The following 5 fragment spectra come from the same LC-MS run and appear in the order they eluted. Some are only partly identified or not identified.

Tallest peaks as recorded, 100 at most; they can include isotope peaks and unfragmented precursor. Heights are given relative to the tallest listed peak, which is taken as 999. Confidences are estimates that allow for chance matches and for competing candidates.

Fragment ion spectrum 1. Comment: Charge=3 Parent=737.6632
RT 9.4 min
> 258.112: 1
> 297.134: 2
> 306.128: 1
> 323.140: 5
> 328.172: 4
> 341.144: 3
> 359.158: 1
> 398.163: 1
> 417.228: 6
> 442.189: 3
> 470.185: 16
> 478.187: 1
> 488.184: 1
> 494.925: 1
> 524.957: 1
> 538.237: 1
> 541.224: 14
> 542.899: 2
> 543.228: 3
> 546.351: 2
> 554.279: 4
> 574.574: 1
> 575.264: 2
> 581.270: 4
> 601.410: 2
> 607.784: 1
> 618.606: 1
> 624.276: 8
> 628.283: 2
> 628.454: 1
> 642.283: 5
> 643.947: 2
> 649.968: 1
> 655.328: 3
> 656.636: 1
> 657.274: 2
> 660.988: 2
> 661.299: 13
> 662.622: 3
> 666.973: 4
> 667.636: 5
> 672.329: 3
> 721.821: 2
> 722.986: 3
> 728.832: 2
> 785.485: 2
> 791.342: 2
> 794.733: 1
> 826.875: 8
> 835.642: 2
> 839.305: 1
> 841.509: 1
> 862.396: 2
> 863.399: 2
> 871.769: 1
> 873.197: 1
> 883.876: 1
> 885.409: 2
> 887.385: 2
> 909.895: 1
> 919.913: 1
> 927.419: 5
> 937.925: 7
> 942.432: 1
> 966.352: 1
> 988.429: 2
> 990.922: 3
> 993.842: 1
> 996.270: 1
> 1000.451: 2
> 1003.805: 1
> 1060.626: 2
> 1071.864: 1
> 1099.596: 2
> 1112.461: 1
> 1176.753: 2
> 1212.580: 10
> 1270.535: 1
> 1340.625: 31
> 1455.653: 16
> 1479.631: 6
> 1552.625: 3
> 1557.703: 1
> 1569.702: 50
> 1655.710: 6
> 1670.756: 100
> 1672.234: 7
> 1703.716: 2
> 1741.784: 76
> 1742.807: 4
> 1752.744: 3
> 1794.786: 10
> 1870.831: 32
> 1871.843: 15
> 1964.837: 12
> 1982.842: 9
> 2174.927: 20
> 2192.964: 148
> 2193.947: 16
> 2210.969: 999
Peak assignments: y5 554.279 | y6 655.328 | y8 885.409 | y9 942.432 | y11 1212.580 | y12 1340.625 | y13 1455.653 | y14 1569.702 | y15 1670.756 | y16 1741.784 | y17 1870.831 | y17(3+) 624.276 | b3 341.144 | b4 470.185 | b5 541.224 | b16 1794.786 | y15-18(2+) 826.875 | y16-18(2+) 862.396 | y17-17(2+) 927.419 | y18-18(2+) 990.922 | a4 442.189 | precursor 2210.969 | int NRG 328.172 | y17 iso1 1871.843
ID: (pyro)-QTQEATNDQNRGTETHGQGR [0.90]
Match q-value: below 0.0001; Residues the ladder does not order: Q1-Q3, N10-R11, T13-E14, G17-R20

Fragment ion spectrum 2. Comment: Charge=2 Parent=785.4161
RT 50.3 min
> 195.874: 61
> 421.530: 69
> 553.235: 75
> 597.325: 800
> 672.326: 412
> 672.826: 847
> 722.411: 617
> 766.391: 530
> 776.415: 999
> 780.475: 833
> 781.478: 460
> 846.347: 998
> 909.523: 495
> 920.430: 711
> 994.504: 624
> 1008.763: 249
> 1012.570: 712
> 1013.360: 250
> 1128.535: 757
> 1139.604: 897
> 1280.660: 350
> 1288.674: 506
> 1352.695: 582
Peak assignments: y7 780.475 | y8 909.523 | y10 1139.604 | y12(2+) 672.326 | b12 1352.695 | b6-64 597.325 | precursor-18(2+) 776.415 | y7 iso1 781.478
ID: LLGM(ox)ETEHQALLAK [0.90]
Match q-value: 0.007; Residues the ladder does not order: G3-M4, E5-T6, H8-L12, A13-K14

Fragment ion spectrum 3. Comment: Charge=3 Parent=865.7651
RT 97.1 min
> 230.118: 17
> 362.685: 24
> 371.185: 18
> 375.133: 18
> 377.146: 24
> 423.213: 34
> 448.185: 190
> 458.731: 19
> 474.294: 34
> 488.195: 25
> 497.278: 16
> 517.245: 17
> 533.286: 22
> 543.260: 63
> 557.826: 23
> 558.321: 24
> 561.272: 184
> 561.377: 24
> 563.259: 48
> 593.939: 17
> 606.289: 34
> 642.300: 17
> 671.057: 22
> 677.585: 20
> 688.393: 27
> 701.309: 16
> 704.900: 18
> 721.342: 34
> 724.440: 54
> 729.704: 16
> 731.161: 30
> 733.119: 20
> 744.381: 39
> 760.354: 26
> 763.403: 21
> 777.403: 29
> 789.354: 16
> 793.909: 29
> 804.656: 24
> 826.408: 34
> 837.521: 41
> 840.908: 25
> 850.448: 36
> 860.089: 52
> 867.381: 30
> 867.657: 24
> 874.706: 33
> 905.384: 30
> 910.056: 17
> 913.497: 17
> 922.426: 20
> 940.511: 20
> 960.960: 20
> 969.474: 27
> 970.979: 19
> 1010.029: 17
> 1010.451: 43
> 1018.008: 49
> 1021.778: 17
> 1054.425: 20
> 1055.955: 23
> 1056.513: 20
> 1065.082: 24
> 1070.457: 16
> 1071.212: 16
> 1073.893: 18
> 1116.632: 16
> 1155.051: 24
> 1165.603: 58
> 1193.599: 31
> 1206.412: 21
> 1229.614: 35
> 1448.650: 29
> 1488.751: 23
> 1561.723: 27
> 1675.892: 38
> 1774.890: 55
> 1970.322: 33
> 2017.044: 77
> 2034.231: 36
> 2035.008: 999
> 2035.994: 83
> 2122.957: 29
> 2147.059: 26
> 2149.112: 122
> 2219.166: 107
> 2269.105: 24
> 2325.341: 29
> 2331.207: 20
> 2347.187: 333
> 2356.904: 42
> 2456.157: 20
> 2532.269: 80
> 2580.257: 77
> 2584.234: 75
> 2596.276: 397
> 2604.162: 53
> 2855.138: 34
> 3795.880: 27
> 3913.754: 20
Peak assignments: y4 474.294 | y6 724.440 | y7 837.521 | y9(2+) 557.826 | b3 377.146 | b4 448.185 | b5 561.272 | y18-17 2017.044 | b5-18 543.260
ID: TM(ox)QALPYSTVGNSNNYLHLSVLR selected as M+1 [0.75]

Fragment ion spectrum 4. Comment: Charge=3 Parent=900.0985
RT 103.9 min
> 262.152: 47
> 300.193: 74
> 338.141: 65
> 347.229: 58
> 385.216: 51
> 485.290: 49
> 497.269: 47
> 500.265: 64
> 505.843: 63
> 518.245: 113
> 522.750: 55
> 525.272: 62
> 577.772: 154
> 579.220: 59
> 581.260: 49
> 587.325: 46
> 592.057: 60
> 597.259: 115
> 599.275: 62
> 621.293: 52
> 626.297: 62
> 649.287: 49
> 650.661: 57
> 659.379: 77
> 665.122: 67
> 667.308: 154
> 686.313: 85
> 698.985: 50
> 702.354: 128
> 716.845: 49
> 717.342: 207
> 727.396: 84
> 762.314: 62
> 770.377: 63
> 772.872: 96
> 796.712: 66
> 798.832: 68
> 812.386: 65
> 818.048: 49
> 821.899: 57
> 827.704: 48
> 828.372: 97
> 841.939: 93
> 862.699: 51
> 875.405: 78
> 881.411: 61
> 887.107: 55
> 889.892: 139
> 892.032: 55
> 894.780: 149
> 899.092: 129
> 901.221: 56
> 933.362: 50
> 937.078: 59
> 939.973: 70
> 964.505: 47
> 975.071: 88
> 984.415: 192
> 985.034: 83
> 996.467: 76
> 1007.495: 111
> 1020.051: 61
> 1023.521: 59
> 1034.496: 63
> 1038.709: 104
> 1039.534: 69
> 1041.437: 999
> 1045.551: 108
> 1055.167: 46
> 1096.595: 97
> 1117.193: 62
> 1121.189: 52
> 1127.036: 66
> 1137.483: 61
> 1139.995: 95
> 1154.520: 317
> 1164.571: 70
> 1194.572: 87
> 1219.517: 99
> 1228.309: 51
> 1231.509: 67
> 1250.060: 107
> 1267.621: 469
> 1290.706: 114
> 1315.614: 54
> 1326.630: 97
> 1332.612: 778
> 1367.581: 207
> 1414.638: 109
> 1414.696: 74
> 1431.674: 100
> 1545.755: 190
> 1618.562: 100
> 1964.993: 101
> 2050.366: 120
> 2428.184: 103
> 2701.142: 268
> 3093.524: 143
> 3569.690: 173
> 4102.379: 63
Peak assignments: y2 262.152 | y5 597.259 | y8 984.415 | y9 1041.437 | y10 1154.520 | y10(2+) 577.772 | y11 1267.621 | b3 300.193 | b13 1332.612 | b14 1431.674 | y10-17 1137.483 | y16-18(2+) 875.405 | b14-17 1414.638
ID: VISAM(ox)VNSLDDNGVLIGNWSGDYSR [0.90]
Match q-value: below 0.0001; Residues the ladder does not order: V1-S3, A4-G13, N18-S20, G21-Y23, S24-R25

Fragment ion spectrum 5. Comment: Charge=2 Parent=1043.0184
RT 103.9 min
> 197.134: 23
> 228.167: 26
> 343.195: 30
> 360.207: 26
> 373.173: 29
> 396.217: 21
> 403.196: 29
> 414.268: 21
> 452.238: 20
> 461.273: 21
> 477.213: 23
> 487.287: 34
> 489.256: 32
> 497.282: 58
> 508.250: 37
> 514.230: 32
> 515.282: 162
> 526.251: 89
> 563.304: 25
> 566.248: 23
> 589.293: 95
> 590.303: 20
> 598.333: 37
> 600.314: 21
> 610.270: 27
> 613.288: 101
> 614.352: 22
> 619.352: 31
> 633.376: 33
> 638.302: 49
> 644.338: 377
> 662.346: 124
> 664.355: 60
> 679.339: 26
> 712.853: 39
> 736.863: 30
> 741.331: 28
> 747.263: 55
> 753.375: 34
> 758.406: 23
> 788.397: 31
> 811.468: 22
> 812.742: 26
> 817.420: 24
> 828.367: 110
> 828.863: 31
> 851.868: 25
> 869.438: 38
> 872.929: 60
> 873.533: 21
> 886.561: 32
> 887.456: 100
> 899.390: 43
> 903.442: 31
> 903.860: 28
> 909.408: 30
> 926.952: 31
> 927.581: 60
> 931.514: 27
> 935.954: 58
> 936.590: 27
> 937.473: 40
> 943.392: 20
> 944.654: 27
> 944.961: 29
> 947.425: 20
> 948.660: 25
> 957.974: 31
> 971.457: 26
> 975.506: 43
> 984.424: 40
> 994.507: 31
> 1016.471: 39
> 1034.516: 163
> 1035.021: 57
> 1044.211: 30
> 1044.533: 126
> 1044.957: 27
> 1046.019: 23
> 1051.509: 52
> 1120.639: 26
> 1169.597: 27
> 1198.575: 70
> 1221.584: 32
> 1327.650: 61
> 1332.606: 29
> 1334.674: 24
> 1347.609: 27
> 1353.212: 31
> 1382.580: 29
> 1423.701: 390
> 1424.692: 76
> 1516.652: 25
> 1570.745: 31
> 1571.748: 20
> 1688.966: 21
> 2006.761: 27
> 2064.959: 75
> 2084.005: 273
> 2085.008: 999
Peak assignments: y5 589.293 | y8 994.507 | y9 1051.509 | y9(2+) 526.251 | y10 1198.575 | y13 1423.701 | y14 1570.745 | y17(2+) 935.954 | b3 343.195 | b5 515.282 | b6 662.346 | b9 887.456 | b10 1034.516 | y17-18(2+) 926.952 | b4-18 396.217 | b6-18 644.338 | b9-18 869.438 | a5 487.287 | int TFPG 403.196 | y13 iso1 1424.692 | y14 iso1 1571.748
ID: TLQATFPGAFGELYTQNAR [0.90]
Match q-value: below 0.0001; Residues the ladder does not order: T1-L2, A4-T5, P7-A9, E12-Y14, T15-R19

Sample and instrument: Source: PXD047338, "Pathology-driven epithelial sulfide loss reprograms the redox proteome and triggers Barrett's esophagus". Biological source: Homo sapiens. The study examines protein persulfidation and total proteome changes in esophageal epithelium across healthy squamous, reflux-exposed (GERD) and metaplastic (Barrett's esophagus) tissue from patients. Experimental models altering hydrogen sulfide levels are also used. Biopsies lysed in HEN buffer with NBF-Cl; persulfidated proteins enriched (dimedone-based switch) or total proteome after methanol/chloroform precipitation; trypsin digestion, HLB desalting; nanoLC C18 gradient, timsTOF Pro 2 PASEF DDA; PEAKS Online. The sample: material: esophageal biopsy. Digested with trypsin. Instrument of acquisition: timsTOF Pro 2.